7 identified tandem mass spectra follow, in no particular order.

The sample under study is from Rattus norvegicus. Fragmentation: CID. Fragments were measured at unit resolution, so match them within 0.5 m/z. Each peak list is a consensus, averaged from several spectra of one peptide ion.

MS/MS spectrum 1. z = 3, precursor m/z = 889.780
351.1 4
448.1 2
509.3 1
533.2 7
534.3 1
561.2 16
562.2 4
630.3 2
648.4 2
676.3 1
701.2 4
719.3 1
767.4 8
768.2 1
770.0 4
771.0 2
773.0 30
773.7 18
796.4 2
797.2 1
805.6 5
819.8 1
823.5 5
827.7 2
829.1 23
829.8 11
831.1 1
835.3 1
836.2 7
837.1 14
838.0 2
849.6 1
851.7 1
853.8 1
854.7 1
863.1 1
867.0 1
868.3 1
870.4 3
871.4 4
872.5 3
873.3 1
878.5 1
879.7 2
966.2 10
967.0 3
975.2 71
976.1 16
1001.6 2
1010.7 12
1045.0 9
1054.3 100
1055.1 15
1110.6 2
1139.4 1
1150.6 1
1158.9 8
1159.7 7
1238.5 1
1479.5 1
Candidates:
* E[-18.0106]APAPISAPLEAPGSATTEDVGDHKPK [strong, 90%]
Matched intensity: 66%; From protein: Na(+)/H(+) exchange regulatory cofactor NHE-RF3 (Pdzk1, Q9JJ40); Organism: Rattus norvegicus
Fragment ions: 770.0 y15^2+, 805.6 y16^2+, 870.4 y17^2+, 975.2 y19^2+, 1010.7 y20^2+, 1054.3 y21^2+, 1158.9 y23^2+, 773.0 y23^3+, 829.1 y25^3+, 351.1 b4, 561.2 b6, 966.2 y19-H2O^2+, 1045.0 y21-H2O^2+, 533.2 a6, 562.2 b6 M+1

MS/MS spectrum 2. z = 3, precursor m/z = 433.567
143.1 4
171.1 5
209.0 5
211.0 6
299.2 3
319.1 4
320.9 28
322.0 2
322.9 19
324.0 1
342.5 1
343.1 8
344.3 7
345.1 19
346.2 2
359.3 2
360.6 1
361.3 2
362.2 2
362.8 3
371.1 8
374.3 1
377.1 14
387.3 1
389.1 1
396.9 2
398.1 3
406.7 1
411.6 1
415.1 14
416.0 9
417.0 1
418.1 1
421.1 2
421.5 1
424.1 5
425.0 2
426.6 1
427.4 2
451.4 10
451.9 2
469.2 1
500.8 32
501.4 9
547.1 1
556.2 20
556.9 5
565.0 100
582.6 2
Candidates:
* GLQVALEEFHR [very strong, 98%]
Matched intensity: 45%
Fragment ions: 451.4 y7^2+, 500.8 y8^2+, 565.0 y9^2+, 377.1 y9^3+, 171.1 b2, 299.2 b3, 398.1 b4, 143.1 a2

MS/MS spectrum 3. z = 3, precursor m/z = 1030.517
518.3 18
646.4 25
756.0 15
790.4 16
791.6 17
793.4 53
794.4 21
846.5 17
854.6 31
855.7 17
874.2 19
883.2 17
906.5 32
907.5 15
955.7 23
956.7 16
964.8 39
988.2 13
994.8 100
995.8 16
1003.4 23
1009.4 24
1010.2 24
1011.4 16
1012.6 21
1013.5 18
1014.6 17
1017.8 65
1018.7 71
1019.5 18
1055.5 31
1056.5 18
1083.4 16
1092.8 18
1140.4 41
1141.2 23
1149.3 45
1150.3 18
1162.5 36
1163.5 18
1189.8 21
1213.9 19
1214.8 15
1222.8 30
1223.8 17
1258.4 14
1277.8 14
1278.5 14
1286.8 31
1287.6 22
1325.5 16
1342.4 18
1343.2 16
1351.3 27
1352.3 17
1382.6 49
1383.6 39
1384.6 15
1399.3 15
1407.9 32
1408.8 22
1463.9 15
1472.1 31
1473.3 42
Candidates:
* EFANIHPFVPLDQAQGYQQLFQELEK [very strong, 99%]
Matched intensity: 51%
Fragment ions: 518.3 y4, 646.4 y5, 793.4 y6, 906.5 y7, 1162.5 y9, 1325.5 y10, 1382.6 y11, 756.0 y12^2+, 791.6 y13^2+, 1017.8 y17^2+, 1189.8 y20^2+, 1258.4 y21^2+, 1055.5 b9, 790.4 b14^2+, 854.6 b15^2+, 883.2 b16^2+, 964.8 b17^2+, 1092.8 b19^2+, 1149.3 b20^2+, 1222.8 b21^2+, 1286.8 b22^2+, 1351.3 b23^2+, 1407.9 b24^2+, 1472.1 b25^2+, 1277.8 b22-H2O^2+, 794.4 y6 M+1, 907.5 y7 M+1, 1056.5 b9 M+1, 1163.5 y9 M+1, 1383.6 y11 M+1

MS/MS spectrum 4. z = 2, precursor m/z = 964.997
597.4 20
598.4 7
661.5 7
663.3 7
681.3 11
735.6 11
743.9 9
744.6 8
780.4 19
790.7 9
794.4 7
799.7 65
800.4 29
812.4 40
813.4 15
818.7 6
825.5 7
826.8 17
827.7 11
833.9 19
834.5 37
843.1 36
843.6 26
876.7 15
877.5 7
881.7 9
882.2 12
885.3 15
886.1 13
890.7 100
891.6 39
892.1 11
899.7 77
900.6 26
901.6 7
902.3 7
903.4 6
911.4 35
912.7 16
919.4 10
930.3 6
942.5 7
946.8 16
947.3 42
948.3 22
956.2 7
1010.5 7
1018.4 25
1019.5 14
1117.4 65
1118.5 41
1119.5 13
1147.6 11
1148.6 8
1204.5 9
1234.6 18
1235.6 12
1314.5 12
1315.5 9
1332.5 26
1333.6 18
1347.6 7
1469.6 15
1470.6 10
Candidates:
* FESAFLSHVVSQHQSLL [very strong, 99%]
Matched intensity: 46%; From protein: ATP synthase F(1) complex subunit alpha, mitochondrial (Atp5f1a, P15999); Organism: Rattus norvegicus
Fragment ions: 597.4 y5, 812.4 y7, 911.4 y8, 1010.5 y9, 1147.6 y10, 1234.6 y11, 1347.6 y12, 826.8 y15^2+, 919.4 b8, 1018.4 b9, 1117.4 b10, 1204.5 b11, 1332.5 b12, 1469.6 b13, 843.1 b15^2+, 899.7 b16^2+, 794.4 y7-H2O, 902.3 b8-NH3, 1314.5 b12-H2O, 956.2 precursor-H2O^2+, 598.4 y5 M+1, 813.4 y7 M+1, 1019.5 b9 M+1, 1118.5 b10 M+1, 1148.6 y10 M+1, 1235.6 y11 M+1, 1333.6 b12 M+1, 1470.6 b13 M+1

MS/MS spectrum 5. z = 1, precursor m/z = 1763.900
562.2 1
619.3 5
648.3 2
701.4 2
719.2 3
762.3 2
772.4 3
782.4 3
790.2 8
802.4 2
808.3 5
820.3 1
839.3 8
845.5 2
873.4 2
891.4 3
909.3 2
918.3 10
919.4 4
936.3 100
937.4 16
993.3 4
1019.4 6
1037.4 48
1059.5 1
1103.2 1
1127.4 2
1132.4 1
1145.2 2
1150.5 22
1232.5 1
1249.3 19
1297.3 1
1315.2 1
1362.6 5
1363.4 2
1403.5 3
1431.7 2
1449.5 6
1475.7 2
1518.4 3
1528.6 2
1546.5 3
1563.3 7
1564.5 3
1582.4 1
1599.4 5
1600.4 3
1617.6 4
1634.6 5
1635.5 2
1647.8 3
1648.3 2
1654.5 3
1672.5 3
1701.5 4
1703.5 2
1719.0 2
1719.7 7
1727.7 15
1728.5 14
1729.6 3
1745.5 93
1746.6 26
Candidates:
* EANSIVITPGYGLC[+57.0215]AAK [very strong, 99%]
Matched intensity: 62%
Fragment ions: 839.3 y8, 936.3 y9, 1037.4 y10, 1150.5 y11, 1249.3 y12, 1362.6 y13, 918.3 y9-H2O, 1127.4 b11-H2O, 1528.6 b15-H2O, 1745.5 precursor-H2O, 919.4 y9-H2O M+1, 937.4 y9 M+1, 1363.4 y13 M+1

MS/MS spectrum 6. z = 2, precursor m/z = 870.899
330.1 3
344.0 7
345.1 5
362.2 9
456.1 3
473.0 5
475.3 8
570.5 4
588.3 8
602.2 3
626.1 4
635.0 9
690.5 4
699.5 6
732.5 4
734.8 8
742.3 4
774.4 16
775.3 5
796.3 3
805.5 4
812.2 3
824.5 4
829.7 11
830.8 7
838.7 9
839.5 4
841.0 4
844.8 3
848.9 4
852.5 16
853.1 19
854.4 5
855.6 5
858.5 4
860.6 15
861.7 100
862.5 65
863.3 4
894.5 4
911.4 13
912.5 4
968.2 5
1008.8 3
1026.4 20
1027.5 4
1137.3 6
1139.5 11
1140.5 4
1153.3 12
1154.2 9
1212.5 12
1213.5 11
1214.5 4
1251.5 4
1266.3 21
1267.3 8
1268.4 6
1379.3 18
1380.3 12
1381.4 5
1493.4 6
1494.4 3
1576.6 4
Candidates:
* C[+39.9949]EAEELDHWLLNTK [very strong, 99%]
Matched intensity: 50%
Fragment ions: 362.2 y3, 475.3 y4, 588.3 y5, 774.4 y6, 911.4 y7, 1026.4 y8, 1139.5 y9, 635.0 y10^2+, 699.5 y11^2+, 734.8 y12^2+, 344.0 b3, 473.0 b4, 602.2 b5, 1153.3 b9, 1266.3 b10, 1493.4 b12, 1251.5 y10-NH3, 812.2 b7-H2O, 1576.6 b13-H2O, 861.7 precursor-H2O^2+, 775.3 y6 M+1, 912.5 y7 M+1, 1027.5 y8 M+1, 1140.5 y9 M+1, 1154.2 b9 M+1, 1267.3 b10 M+1, 1494.4 b12 M+1

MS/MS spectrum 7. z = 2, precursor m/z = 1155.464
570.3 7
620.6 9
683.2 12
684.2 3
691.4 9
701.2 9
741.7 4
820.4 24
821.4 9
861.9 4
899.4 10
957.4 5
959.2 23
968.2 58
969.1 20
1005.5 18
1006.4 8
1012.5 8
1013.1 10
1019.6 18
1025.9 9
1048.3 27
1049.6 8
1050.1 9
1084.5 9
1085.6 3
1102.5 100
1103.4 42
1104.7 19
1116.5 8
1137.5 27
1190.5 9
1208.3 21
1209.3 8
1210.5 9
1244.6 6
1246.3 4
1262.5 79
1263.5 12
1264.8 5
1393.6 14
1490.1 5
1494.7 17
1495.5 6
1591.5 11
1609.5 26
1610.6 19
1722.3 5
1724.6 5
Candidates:
* EMDPDIDTMC[+57.0215]PGQEAGSAEEK [very strong, 99%]
Matched intensity: 76%; From protein: Inositol 1,4,5-trisphosphate-gated calcium channel ITPR2 (Itpr2, P29995); Organism: Rattus norvegicus
Fragment ions: 620.6 y6, 691.4 y7, 820.4 y8, 1005.5 y10, 1102.5 y11, 1262.5 y12, 1393.6 y13, 1494.7 y14, 1609.5 y15, 861.9 y16^2+, 968.2 y18^2+, 1025.9 y19^2+, 701.2 b6, 1048.3 b9, 1208.3 b10, 1084.5 y11-H2O, 1244.6 y12-H2O, 570.3 b5-H2O, 683.2 b6-H2O, 899.4 b8-H2O, 1190.5 b10-H2O, 1591.5 y15-H2O or a14, 684.2 b6-H2O M+1, 821.4 y8 M+1, 1006.4 y10 M+1, 1103.4 y11 M+1, 1209.3 b10 M+1, 1263.5 y12 M+1, 1495.5 y14 M+1, 1610.6 y15 M+1